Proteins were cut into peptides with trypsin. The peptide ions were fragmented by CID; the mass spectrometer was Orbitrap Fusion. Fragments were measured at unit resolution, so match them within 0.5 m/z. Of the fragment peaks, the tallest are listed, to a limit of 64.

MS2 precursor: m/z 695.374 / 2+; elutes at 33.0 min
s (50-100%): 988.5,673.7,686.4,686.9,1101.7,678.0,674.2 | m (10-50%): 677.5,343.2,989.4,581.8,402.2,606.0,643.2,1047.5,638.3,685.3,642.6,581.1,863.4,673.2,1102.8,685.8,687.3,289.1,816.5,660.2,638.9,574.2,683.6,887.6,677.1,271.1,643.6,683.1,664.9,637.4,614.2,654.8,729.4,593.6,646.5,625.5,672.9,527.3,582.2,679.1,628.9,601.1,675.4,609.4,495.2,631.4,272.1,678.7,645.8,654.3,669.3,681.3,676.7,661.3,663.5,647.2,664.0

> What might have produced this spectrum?
C[+57.0215]KITASSDLAPVK - firm, 99%

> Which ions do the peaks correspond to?
b2-H2O 271.1, b2 289.1, y3 343.2, b3 402.2, y5 527.3, b5 574.2, p-H2O++ 686.4, y7 729.4, y8 816.5, b8 863.4, y9 887.6, y10 988.5, y10 isotope 989.4, b10 1047.5, y11 1101.7, y11 isotope 1102.8